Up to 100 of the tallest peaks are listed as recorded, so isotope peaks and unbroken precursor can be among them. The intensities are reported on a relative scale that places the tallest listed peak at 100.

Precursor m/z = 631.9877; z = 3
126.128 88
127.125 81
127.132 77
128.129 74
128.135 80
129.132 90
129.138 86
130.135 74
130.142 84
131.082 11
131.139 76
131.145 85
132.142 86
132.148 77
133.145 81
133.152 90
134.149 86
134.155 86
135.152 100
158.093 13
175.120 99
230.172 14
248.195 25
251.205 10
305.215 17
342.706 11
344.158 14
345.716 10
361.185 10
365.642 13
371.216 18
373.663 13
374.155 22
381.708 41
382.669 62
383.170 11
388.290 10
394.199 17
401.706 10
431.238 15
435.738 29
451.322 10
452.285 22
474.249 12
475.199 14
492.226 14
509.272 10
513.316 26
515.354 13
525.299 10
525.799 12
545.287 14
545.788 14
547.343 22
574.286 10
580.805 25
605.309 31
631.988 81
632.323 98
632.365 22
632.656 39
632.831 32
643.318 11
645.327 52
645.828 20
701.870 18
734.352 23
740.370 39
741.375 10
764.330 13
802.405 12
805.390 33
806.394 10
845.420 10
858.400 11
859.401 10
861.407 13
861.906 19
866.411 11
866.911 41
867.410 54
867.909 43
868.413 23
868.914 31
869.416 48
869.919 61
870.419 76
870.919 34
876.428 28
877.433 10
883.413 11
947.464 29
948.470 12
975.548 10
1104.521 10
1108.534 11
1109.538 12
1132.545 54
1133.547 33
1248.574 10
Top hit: [TMTpro]-ARDDGQAAAELMGER
P(correct): 0.99
Formula: C70[13C]7H129N23[15N]2O28S | Calculated mass: 1892.9335 Da | Precursor mass error: +4.1 ppm | Explained intensity: 68% | Cleavages seen: 9 of 14 | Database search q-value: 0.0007 | From protein: E3 ubiquitin-protein ligase RNF169 (Rnf169, E9Q7F2) | Position in protein: 108-122 | Precursor neutral mass: 1892.941 Da | Residues the ladder does not order: A1-D4, G5-Q6, G13-E14
Fragment matches: 175.12: y(1); 361.19: y(3); 492.23: y(4); 605.31: y(5); 734.35: y(6); 805.39: y(7); 876.43: y(8); 947.46: y(9); 1132.55: y(11); 381.71: b(4)²⁺; 474.25: b(6)²⁺; 545.29: b(8)²⁺; 580.81: b(9)²⁺; 645.33: b(10)²⁺; 701.87: b(11)²⁺; 158.09: y(1)-NH3; 344.16: y(3)-NH3; 475.20: y(4)-NH3; 802.41: b(5)-NH3; 401.71: b(5)-NH3²⁺; 631.99: p³⁺; 305.22: intact tag; 126.13: reporter; 127.13: reporter; 127.13: reporter; 128.13: reporter; 128.14: reporter; 129.13: reporter; 129.14: reporter; 130.14: reporter; 130.14: reporter; 131.14: reporter; 131.15: reporter; 132.14: reporter; 132.15: reporter; 133.15: reporter; 133.15: reporter; 134.15: reporter; 134.16: reporter; 135.15: reporter; 545.79: b(8)²⁺ iso1; 632.32: p³⁺ iso1; 632.66: p³⁺ iso2; 645.83: b(10)²⁺ iso1; 806.39: y(7) iso1; 877.43: y(8) iso1; 948.47: y(9) iso1; 1133.55: y(11) iso1

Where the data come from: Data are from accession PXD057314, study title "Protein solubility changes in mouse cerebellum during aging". The sample was taken from Mus musculus. Experimental condition: run type: fraction series; material: cerebellum; fraction: 30. Protease for the digest: trypsin. The measurements used Orbitrap Exploris 480 as the mass spectrometer and HCD for fragmentation.